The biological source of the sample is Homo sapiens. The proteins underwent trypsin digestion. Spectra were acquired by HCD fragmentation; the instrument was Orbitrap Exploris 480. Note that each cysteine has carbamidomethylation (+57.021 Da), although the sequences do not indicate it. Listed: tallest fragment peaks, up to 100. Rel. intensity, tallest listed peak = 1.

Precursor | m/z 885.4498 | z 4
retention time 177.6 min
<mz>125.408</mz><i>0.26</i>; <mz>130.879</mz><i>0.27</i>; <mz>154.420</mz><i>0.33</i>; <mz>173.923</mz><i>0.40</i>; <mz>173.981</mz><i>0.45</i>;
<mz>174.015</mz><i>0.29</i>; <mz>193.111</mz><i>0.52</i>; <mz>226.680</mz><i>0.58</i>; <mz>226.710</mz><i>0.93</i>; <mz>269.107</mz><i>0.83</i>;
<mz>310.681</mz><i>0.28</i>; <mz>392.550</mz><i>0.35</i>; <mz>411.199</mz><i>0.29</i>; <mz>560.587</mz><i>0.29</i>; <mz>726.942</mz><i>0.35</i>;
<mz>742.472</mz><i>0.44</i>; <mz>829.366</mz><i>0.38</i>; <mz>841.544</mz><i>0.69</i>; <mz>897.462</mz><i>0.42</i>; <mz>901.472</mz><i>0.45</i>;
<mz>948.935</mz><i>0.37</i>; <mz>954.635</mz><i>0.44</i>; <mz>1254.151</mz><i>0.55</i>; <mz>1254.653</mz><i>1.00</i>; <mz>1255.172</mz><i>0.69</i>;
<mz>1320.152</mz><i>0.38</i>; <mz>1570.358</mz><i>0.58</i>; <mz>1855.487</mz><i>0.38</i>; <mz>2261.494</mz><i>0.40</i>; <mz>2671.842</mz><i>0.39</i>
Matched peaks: 742.47 is y6; 841.54 is y7; 954.64 is y8; 1254.15 is y22++; 269.11 is b2; 901.47 is b8; 829.37 is b22+++; 1254.65 is y22++ isotope
Likeliest peptide: HMSLLTAFMPDSFLRPGGDHDCVLVLLLMPR
Chance of being right: 0.60
Observed mass: 3537.770 Da